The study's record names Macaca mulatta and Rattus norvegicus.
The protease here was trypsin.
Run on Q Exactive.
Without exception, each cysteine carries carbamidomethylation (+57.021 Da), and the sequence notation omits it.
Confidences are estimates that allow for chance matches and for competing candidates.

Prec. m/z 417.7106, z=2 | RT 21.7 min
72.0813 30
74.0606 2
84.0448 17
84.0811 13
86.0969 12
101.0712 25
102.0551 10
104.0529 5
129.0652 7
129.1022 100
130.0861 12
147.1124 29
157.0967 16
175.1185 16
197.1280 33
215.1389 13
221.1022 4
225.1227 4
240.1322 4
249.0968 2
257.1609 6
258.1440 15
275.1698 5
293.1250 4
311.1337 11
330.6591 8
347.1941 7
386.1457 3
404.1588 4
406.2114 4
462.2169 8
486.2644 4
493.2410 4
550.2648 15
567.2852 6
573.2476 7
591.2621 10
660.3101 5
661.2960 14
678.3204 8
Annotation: 129.1022: a2+ | 72.0813: imm(V) | 147.1124: y1+ | 101.0712: imm(Q) | 84.0448: imm(Q-NH3) | 157.0967: b2+ | 550.2648: y5+ | 258.1440: y2-NH3+ | 661.2960: y6-NH3+ | 84.0811: imm(K-NH3) | 130.0861: y1-NH3+ | 678.3204: y6+ | 330.6591: y6-H2O++ | 257.1609: a3+ | 104.0529: imm(M) | 275.1698: y2+ | 660.3101: y6-H2O+ | 404.1588: internal QGSM | 493.2410: y4+ | 406.2114: y3+
Proposed sequence: GVQGSMQK
Match probability: 0.99
Modifications: none | Molecular formula: C33H59N11O12S | Calculated monoisotopic mass: 833.4065 Da | Mass error: +0.1 ppm | Backbone bonds with an ion: 6 of 7 | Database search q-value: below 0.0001 | Precursor neutral mass: 833.407 Da | Residues whose order the peaks leave open: G1-V2